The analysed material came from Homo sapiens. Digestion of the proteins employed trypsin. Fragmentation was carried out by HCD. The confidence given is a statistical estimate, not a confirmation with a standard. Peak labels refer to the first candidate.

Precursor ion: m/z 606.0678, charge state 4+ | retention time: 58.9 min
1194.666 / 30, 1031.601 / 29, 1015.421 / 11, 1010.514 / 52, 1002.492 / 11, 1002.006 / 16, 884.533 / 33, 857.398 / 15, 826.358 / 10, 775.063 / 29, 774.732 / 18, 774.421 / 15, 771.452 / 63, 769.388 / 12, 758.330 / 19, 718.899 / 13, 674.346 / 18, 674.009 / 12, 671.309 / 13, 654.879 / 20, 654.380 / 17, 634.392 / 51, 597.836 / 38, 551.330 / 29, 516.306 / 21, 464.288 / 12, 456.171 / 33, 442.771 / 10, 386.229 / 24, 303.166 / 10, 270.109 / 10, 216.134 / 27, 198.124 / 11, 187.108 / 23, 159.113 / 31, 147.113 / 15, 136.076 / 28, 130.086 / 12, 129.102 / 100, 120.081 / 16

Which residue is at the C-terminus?
The residue is lysine (K).

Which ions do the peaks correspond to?
m/z 120.081: imm(F)
m/z 129.102: y1-H2O
m/z 130.086: y1-NH3
m/z 136.076: imm(Y)
m/z 147.113: y1
m/z 159.113: y3^2
m/z 187.108: b2
m/z 198.124: int. SK-H2O
m/z 216.134: int. SK
m/z 270.109: int. PGD
m/z 303.166: int. SSK
m/z 386.229: y7^2
m/z 442.771: y8^2
m/z 456.171: int. PGDAD
m/z 464.288: y4
m/z 516.306: y9^2
m/z 597.836: y10^2
m/z 634.392: y6
m/z 654.380: y11^2
m/z 654.879: y11^2 iso1
m/z 674.009: y18^3
m/z 674.346: y18^3 iso1
m/z 718.899: y12^2
m/z 771.452: y7
m/z 774.421: y13-NH3^2
m/z 774.732: y21^3
m/z 775.063: y21^3 iso1
m/z 857.398: b9
m/z 884.533: y8
m/z 1002.006: y18-NH3^2
m/z 1010.514: y18^2
m/z 1031.601: y9
m/z 1194.666: y10

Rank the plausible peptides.
#1 VSSKPGDADQEIYFIHGLFGIK, probability 99%